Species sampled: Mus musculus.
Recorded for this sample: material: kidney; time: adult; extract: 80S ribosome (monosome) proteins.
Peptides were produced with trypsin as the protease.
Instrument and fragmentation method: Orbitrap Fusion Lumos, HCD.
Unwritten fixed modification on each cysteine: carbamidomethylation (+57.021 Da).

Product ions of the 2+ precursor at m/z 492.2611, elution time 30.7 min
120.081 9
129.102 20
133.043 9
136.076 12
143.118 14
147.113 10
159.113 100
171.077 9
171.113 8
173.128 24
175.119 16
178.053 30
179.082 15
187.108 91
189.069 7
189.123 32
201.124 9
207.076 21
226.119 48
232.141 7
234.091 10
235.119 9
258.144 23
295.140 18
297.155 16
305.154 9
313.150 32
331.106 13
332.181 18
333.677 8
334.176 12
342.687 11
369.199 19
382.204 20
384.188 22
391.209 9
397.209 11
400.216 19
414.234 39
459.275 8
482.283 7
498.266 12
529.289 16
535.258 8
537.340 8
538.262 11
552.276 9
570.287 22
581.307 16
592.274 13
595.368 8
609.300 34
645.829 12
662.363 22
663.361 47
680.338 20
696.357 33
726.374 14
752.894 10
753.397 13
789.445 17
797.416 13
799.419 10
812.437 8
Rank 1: SVAPTNPQAV [0.90]
PTMs: none | Molecular formula: C42H70N12O15 | Precursor error: -0.7 ppm | Organism: Mus musculus | Observed mass: 982.508 Da
Peaks accounted for: a2 159.113; y2-H2O 171.113; b2 187.108; y2 189.123; b3 258.144; PTN-H2O internal 295.140; PQA internal 297.155; PTN internal 313.150; APTN internal 384.188; y4-NH3 397.209; y4 414.234; PTNPQ internal 538.262; b6-H2O 552.276; b6 570.287; PTNPQA internal 609.300; y7 726.374; y8 797.416